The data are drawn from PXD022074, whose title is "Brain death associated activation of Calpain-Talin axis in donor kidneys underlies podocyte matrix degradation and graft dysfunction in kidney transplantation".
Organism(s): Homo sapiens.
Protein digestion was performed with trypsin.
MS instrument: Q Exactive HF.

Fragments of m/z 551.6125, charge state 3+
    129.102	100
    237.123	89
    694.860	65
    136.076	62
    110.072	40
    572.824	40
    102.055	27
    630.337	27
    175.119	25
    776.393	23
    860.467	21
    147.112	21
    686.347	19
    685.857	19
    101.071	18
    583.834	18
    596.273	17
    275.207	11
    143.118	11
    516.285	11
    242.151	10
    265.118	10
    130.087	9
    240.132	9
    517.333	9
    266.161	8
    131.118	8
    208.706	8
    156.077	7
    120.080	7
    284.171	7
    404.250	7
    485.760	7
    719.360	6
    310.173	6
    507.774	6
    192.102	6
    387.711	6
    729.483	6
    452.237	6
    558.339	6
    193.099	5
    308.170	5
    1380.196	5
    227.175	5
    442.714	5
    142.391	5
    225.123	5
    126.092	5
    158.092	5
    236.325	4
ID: TYEDIKENLESRR, probability 0.99
Elemental formula: C69H113N21O26; Precursor error: -0.5 ppm; Bond coverage: 8 of 12; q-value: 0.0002; Observed mass: 1651.816 Da; Residues whose order the peaks leave open: N8-R12
Peaks accounted for: y1 +R (175.119), y6^2+ (387.711), y7^2+ +E (452.237), y8^2+ +K (516.285), y9^2+ +I (572.824), y10^2+ +D (630.337), y11^2+ +E (694.860), y12^2+ +Y (776.393), b2 +TY (265.118), y1-NH3 (158.092), y8-NH3^2+ (507.774), y11-H2O^2+ (685.857), y11-NH3^2+ (686.347), a2 (237.123), E immonium (102.055), Y immonium (136.076)